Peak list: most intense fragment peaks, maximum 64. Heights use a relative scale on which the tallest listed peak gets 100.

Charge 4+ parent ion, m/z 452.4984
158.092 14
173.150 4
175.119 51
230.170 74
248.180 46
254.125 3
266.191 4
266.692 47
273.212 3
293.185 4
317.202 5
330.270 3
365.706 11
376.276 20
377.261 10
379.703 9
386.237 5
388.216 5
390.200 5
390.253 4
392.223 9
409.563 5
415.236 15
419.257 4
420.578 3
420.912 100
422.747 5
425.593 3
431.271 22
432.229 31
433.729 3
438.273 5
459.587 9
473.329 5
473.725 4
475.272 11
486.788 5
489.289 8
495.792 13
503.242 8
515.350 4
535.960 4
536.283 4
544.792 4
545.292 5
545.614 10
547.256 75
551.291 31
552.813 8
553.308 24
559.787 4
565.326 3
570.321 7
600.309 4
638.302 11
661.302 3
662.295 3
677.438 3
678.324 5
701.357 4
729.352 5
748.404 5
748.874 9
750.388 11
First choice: [+229.1629]-SDDNRESLEK[+229.1629]R [99%]
Mods: a TMT 6/10/11-plex tag on the N-terminus and a TMT 6/10/11-plex tag on K10; Precursor error: +0.4 ppm; Intensity explained: 55%; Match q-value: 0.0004; Protein match: UMP-CMP kinase (CMPK1, P30085); Order not fixed by the main ion series: S7-E9
Ions assigned: 158.092 [y1-NH3]; 175.119 [y1]; 230.170 [tag ion]; 266.692 [y2(2+)]; 317.202 [b1]; 420.912 [y8(3+)]; 431.271 [y5(2+)]; 432.229 [b2]; 473.725 [b6(2+)]; 486.788 [y6-H2O(2+)]; 495.792 [y6(2+)]; 515.350 [y2-NH3]; 547.256 [b3]; 565.326 [y7-NH3(2+)]; 638.302 [b9(2+)]; 661.302 [b4]

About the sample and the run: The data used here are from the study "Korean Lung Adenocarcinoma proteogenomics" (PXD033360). The sample originates from Homo sapiens. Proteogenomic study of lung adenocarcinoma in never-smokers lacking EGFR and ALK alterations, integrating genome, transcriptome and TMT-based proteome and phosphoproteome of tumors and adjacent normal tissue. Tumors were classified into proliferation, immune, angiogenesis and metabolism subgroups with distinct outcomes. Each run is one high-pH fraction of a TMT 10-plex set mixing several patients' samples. Recorded for this sample: material: lung tissue; clinical group: never-smoker lung adenocarcinoma without EGFR or ALK alteration; extract: tryptic peptides, high-pH reversed-phase fraction, global proteome; fraction: 18. Peptides were produced with trypsin as the protease. Fragmentation was carried out by HCD, with Q Exactive as the instrument.